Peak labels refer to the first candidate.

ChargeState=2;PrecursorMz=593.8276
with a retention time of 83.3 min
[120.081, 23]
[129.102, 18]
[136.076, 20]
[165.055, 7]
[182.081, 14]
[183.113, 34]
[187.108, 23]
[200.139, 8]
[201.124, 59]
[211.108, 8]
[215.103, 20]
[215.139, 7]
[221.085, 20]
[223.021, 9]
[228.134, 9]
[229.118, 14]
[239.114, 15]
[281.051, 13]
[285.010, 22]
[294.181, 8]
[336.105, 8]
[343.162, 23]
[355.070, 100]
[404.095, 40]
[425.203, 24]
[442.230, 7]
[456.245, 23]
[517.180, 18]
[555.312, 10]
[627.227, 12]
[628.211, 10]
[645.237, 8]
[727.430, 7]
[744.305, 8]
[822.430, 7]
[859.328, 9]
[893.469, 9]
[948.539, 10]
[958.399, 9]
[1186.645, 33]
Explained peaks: 120.081 [imm. F], 239.114 [b2], 294.181 [y2], 822.430 [b7], 893.469 [b8], 948.539 [y8], 1186.645 [precursor]
Match: THLDLIEAKF
P(correct): 90%
Mods: none | Precursor error: +1.1 ppm | Explained intensity: 14% | Protein's organism: Homo sapiens | Precursor neutral mass: 1185.641 Da | Order not shown by the fragments: T1-H2, L3-E7, K9-F10

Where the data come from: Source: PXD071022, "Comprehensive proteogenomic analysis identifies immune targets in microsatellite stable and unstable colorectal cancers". This one is from Homo sapiens. The sample: material: primary tumor tissue (colon); clinical group: colorectal adenocarcinoma; extract: HLA class I peptides (W6/32 immunoprecipitation). The workflow contained no protease digestion step. Spectrometer: Orbitrap Ascend.